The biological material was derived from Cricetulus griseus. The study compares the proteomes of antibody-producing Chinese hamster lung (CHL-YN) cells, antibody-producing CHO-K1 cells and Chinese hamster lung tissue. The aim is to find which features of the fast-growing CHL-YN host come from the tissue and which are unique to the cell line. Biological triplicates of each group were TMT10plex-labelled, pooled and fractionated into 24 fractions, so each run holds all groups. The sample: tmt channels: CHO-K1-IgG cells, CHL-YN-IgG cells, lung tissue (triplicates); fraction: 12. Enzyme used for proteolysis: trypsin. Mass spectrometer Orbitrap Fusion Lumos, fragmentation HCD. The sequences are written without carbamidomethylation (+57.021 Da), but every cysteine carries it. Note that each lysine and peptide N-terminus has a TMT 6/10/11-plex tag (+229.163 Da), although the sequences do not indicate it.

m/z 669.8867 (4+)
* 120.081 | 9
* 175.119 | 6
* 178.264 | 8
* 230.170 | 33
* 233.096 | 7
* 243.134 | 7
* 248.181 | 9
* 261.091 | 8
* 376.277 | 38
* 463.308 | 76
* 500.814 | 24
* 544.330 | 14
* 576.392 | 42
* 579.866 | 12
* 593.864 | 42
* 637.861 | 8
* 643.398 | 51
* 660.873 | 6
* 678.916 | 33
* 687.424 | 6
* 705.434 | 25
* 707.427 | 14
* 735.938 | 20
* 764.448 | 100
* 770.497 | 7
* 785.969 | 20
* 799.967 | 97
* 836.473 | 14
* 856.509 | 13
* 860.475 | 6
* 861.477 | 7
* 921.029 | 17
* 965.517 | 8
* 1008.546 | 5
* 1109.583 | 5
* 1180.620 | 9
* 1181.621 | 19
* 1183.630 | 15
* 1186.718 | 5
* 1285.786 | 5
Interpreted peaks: y1 at 376.277; y2 at 463.308; y3 at 576.392; y4 at 705.434; y5 at 836.473; y6 at 965.517; b5^2 at 500.814; b6^2 at 544.330; b7 at 1186.718; b7^2 at 593.864; b8 at 1285.786; b8^2 at 643.398; b9^2 at 678.916; b10^2 at 707.427; b11^2 at 735.938; b12^2 at 764.448; b13^2 at 799.967; b14^2 at 856.509; b15^2 at 921.029; y4-H2O at 687.424; int EM-CO at 233.096; int IE at 243.134; int EM at 261.091; cleaved tag at 230.170
Proposed peptide: AIKNDSVVAGGGAIEMELSK (confidence 99%)
Modified residues: only the fixed ones
Molecular formula: C108[13C]12H205N26[15N]3O36S
Precursor mass error: +1.5 ppm
Bond coverage: 15 of 19
Measured neutral mass: 2675.518 Da